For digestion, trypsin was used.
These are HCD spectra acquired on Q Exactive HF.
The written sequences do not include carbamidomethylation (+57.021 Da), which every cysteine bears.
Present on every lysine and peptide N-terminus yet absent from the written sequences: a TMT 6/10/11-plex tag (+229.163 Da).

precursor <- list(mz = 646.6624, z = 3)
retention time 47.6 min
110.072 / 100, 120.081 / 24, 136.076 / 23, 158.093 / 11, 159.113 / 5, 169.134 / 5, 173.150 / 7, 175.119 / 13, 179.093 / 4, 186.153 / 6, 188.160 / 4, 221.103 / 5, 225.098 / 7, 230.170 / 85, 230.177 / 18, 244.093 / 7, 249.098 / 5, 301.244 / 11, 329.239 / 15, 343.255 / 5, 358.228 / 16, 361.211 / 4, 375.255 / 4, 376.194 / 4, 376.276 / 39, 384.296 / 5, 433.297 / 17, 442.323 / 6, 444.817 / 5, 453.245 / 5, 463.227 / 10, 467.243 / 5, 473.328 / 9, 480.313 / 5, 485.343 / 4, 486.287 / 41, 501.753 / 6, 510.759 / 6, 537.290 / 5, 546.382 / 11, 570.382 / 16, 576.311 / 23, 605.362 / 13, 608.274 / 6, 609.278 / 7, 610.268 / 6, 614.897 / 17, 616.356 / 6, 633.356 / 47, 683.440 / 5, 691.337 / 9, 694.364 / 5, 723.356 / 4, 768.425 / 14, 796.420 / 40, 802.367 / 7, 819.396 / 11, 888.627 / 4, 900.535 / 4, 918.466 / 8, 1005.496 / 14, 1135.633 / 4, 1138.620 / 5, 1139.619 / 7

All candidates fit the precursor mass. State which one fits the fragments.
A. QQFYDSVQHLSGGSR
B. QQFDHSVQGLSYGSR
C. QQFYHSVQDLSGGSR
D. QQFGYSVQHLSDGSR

Selected: C, QQFYHSVQDLSGGSR. b and y ions matched to peaks: 8 for A, 4 for B, 14 for C and 4 for D.

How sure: firm, 99%
Interpreted peaks:
110.072: imm H
120.081: imm F
136.076: imm Y
158.093: y_1-17
175.119: y_1
225.098: HS internal
230.170: intact tag
244.093: QD internal
358.228: b_1
376.194: y_4
463.227: y_5
467.243: b_5^2
486.287: b_2
501.753: b_6-18^2
510.759: b_6^2
576.311: y_6
605.362: a_3
633.356: b_3
691.337: y_7
768.425: a_4
796.420: b_4
802.367: y_8-17
819.396: y_8
918.466: y_9
1005.496: y_10